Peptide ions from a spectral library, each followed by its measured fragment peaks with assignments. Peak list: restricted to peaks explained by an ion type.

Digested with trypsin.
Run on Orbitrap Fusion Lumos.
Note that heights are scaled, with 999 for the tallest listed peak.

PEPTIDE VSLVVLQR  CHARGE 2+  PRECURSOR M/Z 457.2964
101.07 = 120 (immonium Q); 159.11 = 248 (a2); 175.12 = 398 (y1); 187.11 = 231 (b2); 282.18 = 303 (b3-H2O)
286.15 = 133 (y2-NH3); 300.19 = 123 (b3); 416.26 = 298 (y3); 498.31 = 67 (y4-NH3); 515.33 = 999 (y4)
614.40 = 947 (y5); 727.48 = 611 (y6); 796.51 = 69 (y7-H2O); 814.52 = 735 (y7)
Probability correct: 99%